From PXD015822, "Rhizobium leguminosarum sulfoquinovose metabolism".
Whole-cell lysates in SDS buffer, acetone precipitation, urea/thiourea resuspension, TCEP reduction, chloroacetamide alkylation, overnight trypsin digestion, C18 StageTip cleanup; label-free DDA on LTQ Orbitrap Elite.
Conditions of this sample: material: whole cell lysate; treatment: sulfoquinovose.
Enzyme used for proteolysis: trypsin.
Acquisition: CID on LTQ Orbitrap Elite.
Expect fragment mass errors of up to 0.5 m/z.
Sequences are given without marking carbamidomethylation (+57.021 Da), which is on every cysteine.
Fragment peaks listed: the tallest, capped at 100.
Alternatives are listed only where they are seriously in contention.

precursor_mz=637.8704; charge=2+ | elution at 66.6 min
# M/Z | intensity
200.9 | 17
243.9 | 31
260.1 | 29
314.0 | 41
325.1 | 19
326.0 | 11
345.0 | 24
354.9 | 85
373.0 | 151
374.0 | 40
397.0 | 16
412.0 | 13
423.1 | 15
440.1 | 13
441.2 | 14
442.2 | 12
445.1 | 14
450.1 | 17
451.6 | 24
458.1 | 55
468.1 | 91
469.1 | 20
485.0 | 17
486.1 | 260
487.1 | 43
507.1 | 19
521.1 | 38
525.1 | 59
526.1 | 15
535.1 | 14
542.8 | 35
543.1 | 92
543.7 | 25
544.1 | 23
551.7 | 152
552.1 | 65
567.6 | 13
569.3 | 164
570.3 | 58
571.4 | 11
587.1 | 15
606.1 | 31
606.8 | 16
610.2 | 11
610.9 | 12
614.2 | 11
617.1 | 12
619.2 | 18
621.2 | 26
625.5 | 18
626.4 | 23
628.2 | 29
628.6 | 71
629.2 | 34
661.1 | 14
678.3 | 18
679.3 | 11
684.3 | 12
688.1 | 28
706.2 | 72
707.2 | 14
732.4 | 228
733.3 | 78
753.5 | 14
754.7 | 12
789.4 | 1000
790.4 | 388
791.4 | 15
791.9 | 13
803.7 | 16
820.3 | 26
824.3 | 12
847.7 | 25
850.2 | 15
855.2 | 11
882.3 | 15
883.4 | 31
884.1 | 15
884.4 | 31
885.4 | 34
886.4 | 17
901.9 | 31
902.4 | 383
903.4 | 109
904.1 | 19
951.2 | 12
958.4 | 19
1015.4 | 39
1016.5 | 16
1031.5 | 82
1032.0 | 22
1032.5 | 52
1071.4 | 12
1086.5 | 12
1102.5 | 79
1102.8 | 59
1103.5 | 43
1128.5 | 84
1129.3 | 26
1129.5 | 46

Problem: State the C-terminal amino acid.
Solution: Lysine (K)

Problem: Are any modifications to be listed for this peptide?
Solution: No, nothing to report.

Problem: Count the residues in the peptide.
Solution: Number of residues: 12.

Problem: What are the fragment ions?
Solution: b3 243.9; y2 260.1; a4 345.0; b4-18 354.9; b4 373.0; b4 M+1 374.0; a5 458.1; b5-18 468.1; b5 486.1; b5 M+1 487.1; b6-18 525.1; b6-18 M+1 526.1; b6 543.1; y10^2+ 551.7; y5 569.3; y5 M+1 570.3; b7 706.2; b7 M+1 707.2; y6 732.4; y6 M+1 733.3; y7 789.4; y7 M+1 790.4; y8 or b9 902.4; b10 1015.4; b10 M+1 1016.5; y9 1031.5; y10 1102.5; b11 1128.5

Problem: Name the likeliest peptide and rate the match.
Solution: TAAEIGYPVLIK
Match probability: 99%

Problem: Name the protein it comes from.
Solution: Biotin carboxylase (GGE16_002616, A0AAE2SWD8, Rhizobium leguminosarum), residues 149 to 160 (not unique: other genes encoding it, 6).

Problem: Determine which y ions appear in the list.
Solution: y2, y5, y6, y7, y9 and y10.

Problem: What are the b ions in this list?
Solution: b3, b4, b5, b6, b7, b10 and b11.

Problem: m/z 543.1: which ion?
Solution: m/z 543.1 represents b6, namely the first 6 residues (TAAEIG), charge 1+.